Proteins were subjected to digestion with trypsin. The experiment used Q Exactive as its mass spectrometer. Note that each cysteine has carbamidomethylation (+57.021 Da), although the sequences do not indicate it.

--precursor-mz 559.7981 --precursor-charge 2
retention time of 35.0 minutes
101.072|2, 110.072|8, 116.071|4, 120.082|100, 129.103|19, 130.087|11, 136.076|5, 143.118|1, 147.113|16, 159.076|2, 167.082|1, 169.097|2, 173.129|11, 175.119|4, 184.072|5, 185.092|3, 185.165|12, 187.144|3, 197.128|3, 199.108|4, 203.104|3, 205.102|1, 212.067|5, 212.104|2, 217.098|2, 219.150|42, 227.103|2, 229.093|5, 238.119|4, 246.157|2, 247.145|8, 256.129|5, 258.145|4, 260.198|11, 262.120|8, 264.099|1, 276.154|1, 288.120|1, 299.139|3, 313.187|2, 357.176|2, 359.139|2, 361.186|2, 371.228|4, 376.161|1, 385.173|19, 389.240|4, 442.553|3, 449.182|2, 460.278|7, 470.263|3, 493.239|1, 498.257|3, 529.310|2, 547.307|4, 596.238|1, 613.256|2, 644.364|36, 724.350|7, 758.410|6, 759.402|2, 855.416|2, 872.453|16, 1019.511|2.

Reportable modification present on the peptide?
No, there is none to report.

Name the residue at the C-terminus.
K, that is, lysine.

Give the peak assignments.
- F immonium, 120.082
- y1-18, 129.103
- y1-17, 130.087
- y1, 147.113
- internal SA, 159.076
- internal PS-18, 167.082
- internal PS, 185.092
- internal NP, 212.104
- a2, 219.150
- internal NN, 229.093
- internal PSA-18, 238.119
- b2, 247.145
- internal PSA, 256.129
- y2, 260.198
- internal FN, 262.120
- internal SAE, 288.120
- b3, 361.186
- y3-18, 371.228
- internal FNN, 376.161
- internal PSAE, 385.173
- y3, 389.240
- y4, 460.278
- internal PSAEL, 498.257
- y5, 547.307
- y6, 644.364
- y7, 758.410
- y8-17, 855.416
- y8, 872.453
- y9, 1019.511

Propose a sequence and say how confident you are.
VFNNPSAELK, 0.99

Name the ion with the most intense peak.
Peak m/z 120.082 -> F immonium: the immonium ion of phenylalanine.

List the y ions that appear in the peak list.
y1, y2, y3, y4, y5, y6, y7, y8 and y9.

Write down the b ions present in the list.
b2 and b3.